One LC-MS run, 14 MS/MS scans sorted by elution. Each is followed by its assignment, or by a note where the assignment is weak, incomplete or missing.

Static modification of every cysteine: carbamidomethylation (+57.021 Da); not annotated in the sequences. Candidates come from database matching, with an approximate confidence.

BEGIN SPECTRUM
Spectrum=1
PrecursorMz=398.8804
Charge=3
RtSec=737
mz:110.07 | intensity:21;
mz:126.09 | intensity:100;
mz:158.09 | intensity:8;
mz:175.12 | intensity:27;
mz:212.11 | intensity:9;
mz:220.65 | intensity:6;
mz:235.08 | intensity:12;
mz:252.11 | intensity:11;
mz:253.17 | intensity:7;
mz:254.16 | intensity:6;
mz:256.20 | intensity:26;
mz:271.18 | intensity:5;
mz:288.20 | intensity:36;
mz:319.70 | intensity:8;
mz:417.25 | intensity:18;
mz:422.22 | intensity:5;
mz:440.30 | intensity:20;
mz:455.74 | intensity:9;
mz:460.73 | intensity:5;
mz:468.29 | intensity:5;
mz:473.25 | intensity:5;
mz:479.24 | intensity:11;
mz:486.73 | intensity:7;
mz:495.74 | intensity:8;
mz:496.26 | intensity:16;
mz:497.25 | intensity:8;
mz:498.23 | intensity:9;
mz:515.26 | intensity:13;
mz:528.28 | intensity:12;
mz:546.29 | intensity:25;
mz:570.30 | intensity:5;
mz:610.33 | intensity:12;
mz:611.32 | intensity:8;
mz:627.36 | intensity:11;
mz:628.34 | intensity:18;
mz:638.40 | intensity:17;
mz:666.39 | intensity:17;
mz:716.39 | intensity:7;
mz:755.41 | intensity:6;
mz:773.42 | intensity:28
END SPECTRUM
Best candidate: K[Acetyl]NHGK[Acetyl]EEIR
Match confidence: good
Monoisotopic mass: 1193.6153 Da
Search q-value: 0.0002
Protein match: Ribonucleoside-diphosphate reductase large chain 1 (RNR1, P21524)
Location: 316-324
Taxon: Saccharomyces cerevisiae
Interpreted peaks:
immonium H	110.07
immonium K(ac)-17	126.09
y1-17	158.09
y1	175.12
y2-17	271.18
y2	288.20
y3	417.25
b3	422.22
y7^2	455.74
b4	479.24
y4-18	528.28
y4	546.29
y5	716.39
y6-18	755.41
y6	773.42

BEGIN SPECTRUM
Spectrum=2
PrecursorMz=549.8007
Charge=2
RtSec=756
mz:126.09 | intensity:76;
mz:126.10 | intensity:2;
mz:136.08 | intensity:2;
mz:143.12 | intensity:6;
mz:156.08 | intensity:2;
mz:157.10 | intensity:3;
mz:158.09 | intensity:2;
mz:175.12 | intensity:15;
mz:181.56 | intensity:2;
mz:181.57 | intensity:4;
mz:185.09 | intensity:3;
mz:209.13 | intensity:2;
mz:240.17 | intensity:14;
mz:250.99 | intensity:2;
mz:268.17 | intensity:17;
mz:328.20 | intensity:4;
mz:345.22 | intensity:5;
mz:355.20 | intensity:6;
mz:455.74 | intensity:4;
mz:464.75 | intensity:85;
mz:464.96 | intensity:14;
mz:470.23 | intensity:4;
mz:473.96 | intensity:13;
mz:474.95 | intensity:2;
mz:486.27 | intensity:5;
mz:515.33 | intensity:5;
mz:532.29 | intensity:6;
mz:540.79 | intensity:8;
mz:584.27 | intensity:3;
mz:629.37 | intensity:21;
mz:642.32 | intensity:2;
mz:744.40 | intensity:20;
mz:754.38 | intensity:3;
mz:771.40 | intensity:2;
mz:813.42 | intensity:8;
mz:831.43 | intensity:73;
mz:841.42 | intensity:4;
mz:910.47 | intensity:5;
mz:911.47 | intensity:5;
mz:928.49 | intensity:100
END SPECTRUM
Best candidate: K[Acetyl]PSDNK[Acetyl]K[Acetyl]R
Match confidence: good
Monoisotopic mass: 1097.5829 Da
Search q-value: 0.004
Protein match: DNA-directed RNA polymerase III subunit RPC3 (RPC82, P32349)
Location: 384-391
Taxon: Saccharomyces cerevisiae
Interpreted peaks:
immonium K(ac)-17	126.09
a1	143.12
internal-PS-28	157.10
y1-17	158.09
y1	175.12
internal-PS	185.09
a2	240.17
b2	268.17
y2-17	328.20
y2	345.22
b3	355.20
y7-18^2	455.74
y7^2	464.75
b4	470.23
y3	515.33
precursor-18^2	540.79
b5	584.27
y4	629.37
y5	744.40
b6	754.38
y6-18	813.42
y6	831.43
y7-18	910.47
y7-17	911.47
y7	928.49

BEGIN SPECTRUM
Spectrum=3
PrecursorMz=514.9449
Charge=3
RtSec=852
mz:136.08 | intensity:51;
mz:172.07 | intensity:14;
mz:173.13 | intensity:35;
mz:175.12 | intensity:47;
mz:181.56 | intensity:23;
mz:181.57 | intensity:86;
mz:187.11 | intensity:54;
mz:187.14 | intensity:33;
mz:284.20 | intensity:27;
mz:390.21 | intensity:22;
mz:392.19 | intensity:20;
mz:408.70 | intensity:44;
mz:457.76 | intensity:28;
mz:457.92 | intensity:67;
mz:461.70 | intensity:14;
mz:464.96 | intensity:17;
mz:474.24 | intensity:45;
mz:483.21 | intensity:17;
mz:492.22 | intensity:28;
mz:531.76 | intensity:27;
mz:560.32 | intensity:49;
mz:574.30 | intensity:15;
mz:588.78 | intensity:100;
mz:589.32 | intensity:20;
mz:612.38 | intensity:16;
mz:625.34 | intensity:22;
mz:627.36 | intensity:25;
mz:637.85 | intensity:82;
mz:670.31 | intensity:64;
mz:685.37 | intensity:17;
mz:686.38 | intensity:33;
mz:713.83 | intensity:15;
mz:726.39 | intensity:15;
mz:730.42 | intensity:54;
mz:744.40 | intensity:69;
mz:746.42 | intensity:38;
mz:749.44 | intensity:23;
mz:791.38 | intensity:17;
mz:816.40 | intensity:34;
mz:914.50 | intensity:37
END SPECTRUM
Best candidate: GNPPNSQVHK[Acetyl]K[Acetyl]PR
Match confidence: good
Monoisotopic mass: 1541.8063 Da
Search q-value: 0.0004
Protein match: Myosin-5 (MYO5, Q04439)
Location: 958-970
Taxon: Saccharomyces cerevisiae
Interpreted peaks:
b2	172.07
y1	175.12
y11^3	457.92
y9^2	589.32
y4	612.38
y10^2	637.85
y11^2	686.38
y5	749.44

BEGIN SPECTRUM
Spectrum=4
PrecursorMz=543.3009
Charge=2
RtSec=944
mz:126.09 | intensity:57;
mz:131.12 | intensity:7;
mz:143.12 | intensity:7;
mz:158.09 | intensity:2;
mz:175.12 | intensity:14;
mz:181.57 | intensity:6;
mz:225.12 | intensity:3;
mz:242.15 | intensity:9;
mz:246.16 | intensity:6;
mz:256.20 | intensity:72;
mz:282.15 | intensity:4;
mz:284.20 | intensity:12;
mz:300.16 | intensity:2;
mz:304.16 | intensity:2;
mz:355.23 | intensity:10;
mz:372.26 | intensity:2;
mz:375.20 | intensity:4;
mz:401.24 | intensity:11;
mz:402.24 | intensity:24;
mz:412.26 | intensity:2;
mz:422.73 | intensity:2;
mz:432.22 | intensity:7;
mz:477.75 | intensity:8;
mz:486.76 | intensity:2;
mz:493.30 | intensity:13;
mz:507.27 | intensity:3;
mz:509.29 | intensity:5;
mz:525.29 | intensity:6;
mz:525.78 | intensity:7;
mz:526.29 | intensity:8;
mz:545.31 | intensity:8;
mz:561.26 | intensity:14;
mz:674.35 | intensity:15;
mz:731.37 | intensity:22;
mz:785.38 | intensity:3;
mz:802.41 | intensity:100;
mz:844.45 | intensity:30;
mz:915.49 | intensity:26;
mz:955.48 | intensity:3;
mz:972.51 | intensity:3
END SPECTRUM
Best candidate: K[Acetyl]LAK[Acetyl]EQER
Match confidence: good
Monoisotopic mass: 1084.5877 Da
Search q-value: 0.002
Protein match: Ribosome biogenesis protein RLP24 (RLP24, Q07915)
Location: 144-151
Taxon: Saccharomyces cerevisiae
Interpreted peaks:
immonium K(ac)-17	126.09
a1	143.12
y1-17	158.09
y1	175.12
internal-AK[Acetyl]	242.15
a2	256.20
internal-K[Acetyl]E-18	282.15
b2	284.20
internal-K[Acetyl]E	300.16
y2	304.16
b3	355.23
y3	432.22
y4	561.26
y5	731.37
y6-17	785.38
y6	802.41
y7	915.49

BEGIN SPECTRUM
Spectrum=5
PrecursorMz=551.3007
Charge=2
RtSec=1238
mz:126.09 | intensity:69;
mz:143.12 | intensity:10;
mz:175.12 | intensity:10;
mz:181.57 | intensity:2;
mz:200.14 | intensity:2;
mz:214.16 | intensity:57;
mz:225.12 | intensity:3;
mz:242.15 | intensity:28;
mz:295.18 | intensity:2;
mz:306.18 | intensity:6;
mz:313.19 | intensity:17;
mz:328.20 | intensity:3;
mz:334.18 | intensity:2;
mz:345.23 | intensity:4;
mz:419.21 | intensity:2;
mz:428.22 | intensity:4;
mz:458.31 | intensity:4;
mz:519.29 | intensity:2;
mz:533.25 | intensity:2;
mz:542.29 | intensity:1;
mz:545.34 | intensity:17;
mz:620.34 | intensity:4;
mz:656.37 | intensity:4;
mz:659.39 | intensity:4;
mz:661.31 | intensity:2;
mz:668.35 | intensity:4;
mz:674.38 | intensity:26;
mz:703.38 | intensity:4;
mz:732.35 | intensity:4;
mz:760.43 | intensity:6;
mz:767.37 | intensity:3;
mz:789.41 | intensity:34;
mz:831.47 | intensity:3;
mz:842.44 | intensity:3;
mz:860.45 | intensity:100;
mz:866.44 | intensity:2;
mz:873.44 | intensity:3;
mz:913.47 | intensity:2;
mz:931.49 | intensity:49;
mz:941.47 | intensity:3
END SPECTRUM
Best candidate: K[Acetyl]AADESLK[Acetyl]R
Match confidence: good
Monoisotopic mass: 1100.5826 Da
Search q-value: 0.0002
Protein match: eIF-2-alpha kinase activator GCN1 (GCN1, P33892)
Location: 1506-1514
Taxon: Saccharomyces cerevisiae
Interpreted peaks:
immonium K(ac)-17	126.09
a1	143.12
y1	175.12
a2	214.16
b2-17	225.12
b2	242.15
b3-18	295.18
b3	313.19
y2-17	328.20
y2	345.23
b4	428.22
y3	458.31
precursor-18^2	542.29
y4	545.34
y5-18	656.37
y5	674.38
y6	789.41
y7-18	842.44
y7	860.45
y8-18	913.47
y8	931.49

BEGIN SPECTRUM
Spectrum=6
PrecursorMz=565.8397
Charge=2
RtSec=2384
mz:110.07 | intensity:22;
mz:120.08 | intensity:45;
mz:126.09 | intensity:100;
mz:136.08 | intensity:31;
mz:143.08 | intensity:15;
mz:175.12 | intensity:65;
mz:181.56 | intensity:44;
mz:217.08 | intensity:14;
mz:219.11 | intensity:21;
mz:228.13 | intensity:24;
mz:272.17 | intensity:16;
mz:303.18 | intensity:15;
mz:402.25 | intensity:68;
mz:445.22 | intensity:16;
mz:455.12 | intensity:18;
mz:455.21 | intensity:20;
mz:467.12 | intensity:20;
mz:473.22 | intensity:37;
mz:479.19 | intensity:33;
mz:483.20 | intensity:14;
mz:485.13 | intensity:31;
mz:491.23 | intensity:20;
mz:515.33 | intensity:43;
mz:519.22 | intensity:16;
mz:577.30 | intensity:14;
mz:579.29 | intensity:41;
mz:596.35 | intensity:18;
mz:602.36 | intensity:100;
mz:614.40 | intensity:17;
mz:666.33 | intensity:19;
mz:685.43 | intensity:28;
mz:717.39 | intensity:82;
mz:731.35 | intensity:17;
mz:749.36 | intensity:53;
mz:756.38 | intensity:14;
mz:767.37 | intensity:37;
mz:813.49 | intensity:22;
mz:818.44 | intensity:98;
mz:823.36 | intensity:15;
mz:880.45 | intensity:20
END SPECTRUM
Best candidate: FAVQAVK[Acetyl]K[Acetyl]R
Match confidence: good
Monoisotopic mass: 1129.6608 Da
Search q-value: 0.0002
Protein match: Helicase SWR1 (SWR1, Q05471)
Location: 412-420
Taxon: Saccharomyces cerevisiae
Interpreted peaks:
immonium F	120.08
immonium K(ac)-17	126.09
y1	175.12
b2	219.11
y3	515.33
y4	614.40
y5	685.43
y6	813.49

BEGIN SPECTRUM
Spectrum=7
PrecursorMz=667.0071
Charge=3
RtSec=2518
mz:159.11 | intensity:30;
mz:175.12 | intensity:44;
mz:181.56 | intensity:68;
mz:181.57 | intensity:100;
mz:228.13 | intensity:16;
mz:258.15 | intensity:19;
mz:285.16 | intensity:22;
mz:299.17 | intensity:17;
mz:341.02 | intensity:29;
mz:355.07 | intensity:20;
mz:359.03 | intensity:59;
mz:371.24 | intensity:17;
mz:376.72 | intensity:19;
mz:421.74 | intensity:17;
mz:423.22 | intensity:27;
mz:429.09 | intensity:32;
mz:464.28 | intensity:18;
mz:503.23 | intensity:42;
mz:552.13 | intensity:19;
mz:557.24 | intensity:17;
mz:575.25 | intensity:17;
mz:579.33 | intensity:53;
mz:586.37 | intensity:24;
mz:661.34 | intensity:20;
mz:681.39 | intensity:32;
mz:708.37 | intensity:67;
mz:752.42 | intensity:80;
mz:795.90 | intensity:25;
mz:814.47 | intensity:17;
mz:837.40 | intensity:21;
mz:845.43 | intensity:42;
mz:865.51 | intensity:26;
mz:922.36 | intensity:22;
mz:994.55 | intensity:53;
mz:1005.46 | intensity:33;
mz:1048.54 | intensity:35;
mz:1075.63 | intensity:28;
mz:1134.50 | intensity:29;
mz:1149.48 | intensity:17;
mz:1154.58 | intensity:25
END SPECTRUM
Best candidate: K[Acetyl]RPWAALECHEK[Acetyl]AYR
Match confidence: good
Monoisotopic mass: 1997.9894 Da
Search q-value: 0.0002
Protein match: Essential for maintenance of the cell wall protein 1 (EMW1, P42842)
Location: 806-820
Taxon: Saccharomyces cerevisiae
Interpreted peaks:
y1	175.12
b6^2	376.72
y6^2	423.22
y7^2	503.23
y4	579.33
precursor-17^3	661.34
b5	681.39
y5	708.37
b6	752.42
b12^2	795.90
y6	845.43
b7	865.51
b8	994.55
y7	1005.46
y8	1134.50
b9	1154.58

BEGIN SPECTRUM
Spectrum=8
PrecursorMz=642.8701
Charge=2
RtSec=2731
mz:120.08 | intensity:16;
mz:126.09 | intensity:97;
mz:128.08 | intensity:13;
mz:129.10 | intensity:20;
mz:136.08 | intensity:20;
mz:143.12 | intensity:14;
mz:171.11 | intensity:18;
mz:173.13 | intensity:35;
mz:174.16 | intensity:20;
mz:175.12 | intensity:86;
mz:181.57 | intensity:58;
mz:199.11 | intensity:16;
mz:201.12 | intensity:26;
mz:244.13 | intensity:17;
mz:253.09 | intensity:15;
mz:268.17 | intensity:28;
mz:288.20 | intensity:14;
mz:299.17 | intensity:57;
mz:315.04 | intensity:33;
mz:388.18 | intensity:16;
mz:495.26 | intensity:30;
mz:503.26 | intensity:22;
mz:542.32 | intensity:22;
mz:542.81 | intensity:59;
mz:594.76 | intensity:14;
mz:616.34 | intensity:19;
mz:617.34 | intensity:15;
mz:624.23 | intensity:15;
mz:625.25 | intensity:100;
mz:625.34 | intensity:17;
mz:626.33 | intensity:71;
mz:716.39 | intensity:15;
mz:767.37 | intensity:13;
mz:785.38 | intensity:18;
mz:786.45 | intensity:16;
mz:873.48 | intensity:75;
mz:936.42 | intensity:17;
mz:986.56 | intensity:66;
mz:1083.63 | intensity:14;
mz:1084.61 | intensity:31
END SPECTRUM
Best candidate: GAK[Acetyl]LSK[Acetyl]IVNDR
Match confidence: good
Monoisotopic mass: 1283.7197 Da
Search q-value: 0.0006
Protein match: tRNA-splicing endonuclease subunit SEN34 (SEN34, P39707)
Location: 78-88
Taxon: Saccharomyces cerevisiae
Interpreted peaks:
immonium K(ac)-17	126.09
immonium K(ac)	143.12
y1	175.12
b3	299.17
y4	503.26
y5	616.34
y6	786.45
y7	873.48
y8	986.56

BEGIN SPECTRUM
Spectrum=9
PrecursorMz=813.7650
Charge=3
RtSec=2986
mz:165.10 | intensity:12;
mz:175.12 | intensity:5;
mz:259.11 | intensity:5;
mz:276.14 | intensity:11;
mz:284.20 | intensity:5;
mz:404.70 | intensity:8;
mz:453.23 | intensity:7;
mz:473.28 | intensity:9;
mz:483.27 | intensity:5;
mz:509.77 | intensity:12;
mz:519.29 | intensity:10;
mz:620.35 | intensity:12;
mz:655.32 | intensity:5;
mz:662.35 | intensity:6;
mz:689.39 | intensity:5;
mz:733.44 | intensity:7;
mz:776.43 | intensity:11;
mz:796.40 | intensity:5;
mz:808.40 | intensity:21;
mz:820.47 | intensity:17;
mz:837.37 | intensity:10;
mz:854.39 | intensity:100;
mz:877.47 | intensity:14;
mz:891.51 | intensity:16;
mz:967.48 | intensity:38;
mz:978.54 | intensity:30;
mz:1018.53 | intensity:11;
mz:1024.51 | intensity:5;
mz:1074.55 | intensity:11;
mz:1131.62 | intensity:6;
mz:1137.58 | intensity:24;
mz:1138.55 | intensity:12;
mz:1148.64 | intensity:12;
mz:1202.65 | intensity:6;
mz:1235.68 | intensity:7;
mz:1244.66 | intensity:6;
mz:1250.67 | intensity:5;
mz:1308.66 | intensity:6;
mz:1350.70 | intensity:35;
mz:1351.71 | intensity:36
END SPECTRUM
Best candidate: DTHK[Acetyl]NK[Acetyl]PLIAVNM[Oxidation]TSK[Acetyl]GSISR
Match confidence: fair
Interpreted peaks:
y1	175.12
internal-IAV	284.20
b6^2	404.70
b7^2	453.23
b8^2	509.77
y5	519.29
y6	689.39
y7	776.43
b6	808.40
y8	877.47
b8	1018.53
y9	1024.51
y10-64	1074.55
b9	1131.62
y10	1138.55
b10	1202.65
y12-64	1244.66
y12	1308.66

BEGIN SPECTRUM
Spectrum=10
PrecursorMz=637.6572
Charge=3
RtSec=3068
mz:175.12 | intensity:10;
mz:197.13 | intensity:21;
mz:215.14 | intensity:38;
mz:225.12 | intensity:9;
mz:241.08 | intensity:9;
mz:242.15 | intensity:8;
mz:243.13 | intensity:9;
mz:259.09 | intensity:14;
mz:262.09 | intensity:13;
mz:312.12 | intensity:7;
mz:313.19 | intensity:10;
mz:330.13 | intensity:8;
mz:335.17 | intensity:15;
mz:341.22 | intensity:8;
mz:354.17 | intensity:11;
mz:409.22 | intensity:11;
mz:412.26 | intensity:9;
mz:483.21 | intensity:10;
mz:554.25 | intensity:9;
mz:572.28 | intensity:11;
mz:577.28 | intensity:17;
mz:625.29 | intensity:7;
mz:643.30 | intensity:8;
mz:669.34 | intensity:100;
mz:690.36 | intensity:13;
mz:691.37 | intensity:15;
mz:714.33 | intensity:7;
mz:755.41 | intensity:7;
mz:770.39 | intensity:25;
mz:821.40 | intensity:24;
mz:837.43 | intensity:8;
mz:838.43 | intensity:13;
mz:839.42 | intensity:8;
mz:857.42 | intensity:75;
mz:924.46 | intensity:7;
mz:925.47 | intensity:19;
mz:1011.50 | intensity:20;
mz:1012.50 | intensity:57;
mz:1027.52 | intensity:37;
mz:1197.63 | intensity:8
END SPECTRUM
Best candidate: EIEEAAAK[Acetyl]K[Acetyl]STPYSFR
Match confidence: good
Monoisotopic mass: 1909.9422 Da
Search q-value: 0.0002
Protein match: Eukaryotic translation initiation factor 3 subunit A (RPG1, P38249)
Location: 859-874
Taxon: Saccharomyces cerevisiae
Interpreted peaks:
y1	175.12
a2	215.14
b2-18	225.12
internal-EE-18	241.08
internal-AK[Acetyl]	242.15
b2	243.13
internal-EE	259.09
internal-EEA-18	312.12
internal-AAK[Acetyl]	313.19
internal-EEA	330.13
y5^2	335.17
internal-K[Acetyl]K[Acetyl]	341.22
b3-18	354.17
y3	409.22
internal-AK[Acetyl]K[Acetyl]	412.26
b4-18	483.21
b5-18	554.25
y4	572.28
b6-18	625.29
b6	643.30
y5	669.34
b7	714.33
y6	770.39
y7	857.42
y8	1027.52
y9	1197.63

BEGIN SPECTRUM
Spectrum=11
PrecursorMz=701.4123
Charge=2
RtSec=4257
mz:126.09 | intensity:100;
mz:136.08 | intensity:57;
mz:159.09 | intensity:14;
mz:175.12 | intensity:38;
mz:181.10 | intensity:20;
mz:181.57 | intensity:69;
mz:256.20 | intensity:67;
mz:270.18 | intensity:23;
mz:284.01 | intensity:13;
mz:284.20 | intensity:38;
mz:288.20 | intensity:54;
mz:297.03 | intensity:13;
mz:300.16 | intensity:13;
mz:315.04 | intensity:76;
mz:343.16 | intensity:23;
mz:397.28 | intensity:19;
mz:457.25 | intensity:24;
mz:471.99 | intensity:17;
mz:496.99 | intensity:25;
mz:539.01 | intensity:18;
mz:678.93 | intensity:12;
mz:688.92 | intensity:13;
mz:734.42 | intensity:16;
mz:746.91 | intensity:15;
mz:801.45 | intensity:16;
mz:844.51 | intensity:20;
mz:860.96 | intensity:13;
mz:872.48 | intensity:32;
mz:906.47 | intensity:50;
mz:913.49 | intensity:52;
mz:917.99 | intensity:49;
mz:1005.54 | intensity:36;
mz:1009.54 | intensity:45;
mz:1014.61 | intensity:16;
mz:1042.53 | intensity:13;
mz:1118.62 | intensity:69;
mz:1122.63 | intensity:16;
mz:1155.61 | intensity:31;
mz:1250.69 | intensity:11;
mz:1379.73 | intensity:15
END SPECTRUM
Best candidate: K[Acetyl]ILVGDLEK[Acetyl]FR
Match confidence: good
Monoisotopic mass: 1400.8028 Da
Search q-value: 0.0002
Protein match: Glycolytic genes transcriptional activator GCR1 (GCR1, P07261)
Location: 720-730
Taxon: Saccharomyces cerevisiae
Interpreted peaks:
immonium K(ac)-17	126.09
y1	175.12
a2	256.20
internal-LVG	270.18
b2	284.20
b3	397.28
y5	734.42
y7	906.47
y8	1005.54
y9	1118.62

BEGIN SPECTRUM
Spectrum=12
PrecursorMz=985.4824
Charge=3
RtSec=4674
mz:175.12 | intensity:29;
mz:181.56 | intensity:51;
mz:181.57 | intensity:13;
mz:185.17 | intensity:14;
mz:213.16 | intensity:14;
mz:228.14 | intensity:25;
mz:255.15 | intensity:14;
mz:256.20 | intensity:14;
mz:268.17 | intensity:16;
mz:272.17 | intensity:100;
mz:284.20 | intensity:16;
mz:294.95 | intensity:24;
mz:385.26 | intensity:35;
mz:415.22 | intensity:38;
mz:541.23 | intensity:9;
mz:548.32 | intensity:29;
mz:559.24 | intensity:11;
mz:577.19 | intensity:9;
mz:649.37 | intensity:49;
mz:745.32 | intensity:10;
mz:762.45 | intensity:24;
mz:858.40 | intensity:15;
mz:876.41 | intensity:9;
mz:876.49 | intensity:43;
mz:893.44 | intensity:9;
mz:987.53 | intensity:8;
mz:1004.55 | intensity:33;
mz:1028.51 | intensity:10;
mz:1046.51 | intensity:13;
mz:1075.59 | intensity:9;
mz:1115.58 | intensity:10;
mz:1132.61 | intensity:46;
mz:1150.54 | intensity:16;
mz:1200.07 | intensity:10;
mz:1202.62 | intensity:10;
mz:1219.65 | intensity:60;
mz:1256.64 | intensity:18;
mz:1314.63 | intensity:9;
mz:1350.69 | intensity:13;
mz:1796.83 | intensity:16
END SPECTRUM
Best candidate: GK[Acetyl]SEDGFLK[Acetyl]IDTDNMSGAQNLTYIPR
Match confidence: good
Monoisotopic mass: 2953.4128 Da
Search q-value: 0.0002
Protein match: Transcription initiation factor IIB (SUA7, P29055)
Location: 216-241
Taxon: Saccharomyces cerevisiae
Interpreted peaks:
y1	175.12
b2	228.14
y2-17	255.15
internal-LK[Acetyl]-28	256.20
y2	272.17
internal-LK[Acetyl]	284.20
y3	385.26
b5-18	541.23
y4	548.32
b5	559.24
y5	649.37
b7-18	745.32
y6	762.45
b8-18	858.40
b8	876.41
y7	876.49
y8-17	987.53
y8	1004.55
b9-18	1028.51
b9	1046.51
y9	1075.59
y10-17	1115.58
y10	1132.61
y11-17	1202.62
y11	1219.65
y12	1350.69

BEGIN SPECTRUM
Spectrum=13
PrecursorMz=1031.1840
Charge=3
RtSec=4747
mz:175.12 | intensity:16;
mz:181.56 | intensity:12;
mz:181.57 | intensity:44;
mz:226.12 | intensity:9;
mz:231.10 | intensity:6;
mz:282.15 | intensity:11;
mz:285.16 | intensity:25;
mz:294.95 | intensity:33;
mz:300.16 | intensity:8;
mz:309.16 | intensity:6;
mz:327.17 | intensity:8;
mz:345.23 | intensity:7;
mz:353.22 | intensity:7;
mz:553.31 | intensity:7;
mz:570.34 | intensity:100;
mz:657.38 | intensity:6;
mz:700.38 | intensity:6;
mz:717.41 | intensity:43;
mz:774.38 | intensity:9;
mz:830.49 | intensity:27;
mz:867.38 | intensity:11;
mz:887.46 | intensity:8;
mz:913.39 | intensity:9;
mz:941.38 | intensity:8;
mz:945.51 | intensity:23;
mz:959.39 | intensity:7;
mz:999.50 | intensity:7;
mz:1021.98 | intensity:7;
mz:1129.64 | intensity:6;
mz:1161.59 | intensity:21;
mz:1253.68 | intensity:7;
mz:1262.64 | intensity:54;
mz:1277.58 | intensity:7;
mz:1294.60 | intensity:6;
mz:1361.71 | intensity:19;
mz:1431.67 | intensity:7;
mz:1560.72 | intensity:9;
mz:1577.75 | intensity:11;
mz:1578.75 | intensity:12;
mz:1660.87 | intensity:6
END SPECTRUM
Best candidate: NK[Acetyl]PQTYLNSDDIEK[Acetyl]VTESDIFPQK[Acetyl]R
Match confidence: good
Monoisotopic mass: 3090.5146 Da
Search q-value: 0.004
Protein match: Oligomycin resistance ATP-dependent permease YOR1 (YOR1, P53049)
Location: 61-85
Taxon: Saccharomyces cerevisiae
Interpreted peaks:
y1	175.12
internal-PQ	226.12
internal-TE	231.10
internal-EK[Acetyl]-18	282.15
b2	285.16
internal-EK[Acetyl]	300.16
internal-PQT-18	309.16
internal-PQT	327.17
y2	345.23
y4-17	553.31
y4	570.34
y5-17	700.38
y5	717.41
b6	774.38
y6	830.49
b7	887.46
y7	945.51
b17-17^2	1021.98
y9	1161.59
y10	1262.64
y11	1361.71
b12	1431.67
b13	1560.72
y13	1660.87

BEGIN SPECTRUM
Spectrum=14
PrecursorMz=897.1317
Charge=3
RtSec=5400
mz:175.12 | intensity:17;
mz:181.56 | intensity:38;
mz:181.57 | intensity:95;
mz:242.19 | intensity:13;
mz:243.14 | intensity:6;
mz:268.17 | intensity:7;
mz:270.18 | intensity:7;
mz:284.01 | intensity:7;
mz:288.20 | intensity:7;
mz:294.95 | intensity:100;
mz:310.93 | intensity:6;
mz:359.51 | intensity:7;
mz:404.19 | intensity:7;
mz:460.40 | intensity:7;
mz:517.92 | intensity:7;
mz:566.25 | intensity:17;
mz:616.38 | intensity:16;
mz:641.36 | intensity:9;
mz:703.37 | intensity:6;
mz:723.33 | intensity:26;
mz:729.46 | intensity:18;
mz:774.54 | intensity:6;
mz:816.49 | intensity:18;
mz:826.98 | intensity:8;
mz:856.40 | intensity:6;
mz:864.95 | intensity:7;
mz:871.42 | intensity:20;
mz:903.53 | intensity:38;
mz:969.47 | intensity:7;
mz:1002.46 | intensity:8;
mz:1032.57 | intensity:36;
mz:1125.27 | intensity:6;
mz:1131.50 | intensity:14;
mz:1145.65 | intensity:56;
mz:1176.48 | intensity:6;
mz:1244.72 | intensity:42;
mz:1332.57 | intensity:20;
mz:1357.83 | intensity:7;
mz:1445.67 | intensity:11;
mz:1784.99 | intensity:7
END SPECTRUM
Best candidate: K[Acetyl]VSNK[Acetyl]DDMESNIVLESSINTLLR
Match confidence: fair
Interpreted peaks:
y1	175.12
a2	242.19
internal-LE	243.14
b2	270.18
y2	288.20
b9^2	566.25
y5	616.38
b5	641.36
b12^2	723.33
y6	729.46
y7	816.49
b7	871.42
y8	903.53
b8	1002.46
y9	1032.57
b9	1131.50
y10	1145.65
y11	1244.72
b11	1332.57
b12	1445.67

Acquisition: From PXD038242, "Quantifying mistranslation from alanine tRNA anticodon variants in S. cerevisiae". The biological material was derived from Saccharomyces cerevisiae. The study measures how much alanine is wrongly incorporated into yeast proteins when cells express one of 57 alanine tRNAs with altered anticodons. Each strain carries a single-copy plasmid with one tRNA variant under doxycycline induction, and the proteome is analysed by LC-MS/MS to detect substitutions of the codon-specified amino acid by alanine. Bead-beating lysis, reduction/alkylation, LysC digestion (or Sulfo-NHS acetylation plus trypsin for Lys variants), C18 stage-tip desalting; C18 nanoLC 95-min gradient, Orbitrap Eclipse data-dependent HCD MS/MS. Conditions of this sample: material: cells; medium: medium lacking leucine and uracil. Proteolysis: trypsin. Acquisition: HCD on Orbitrap Eclipse.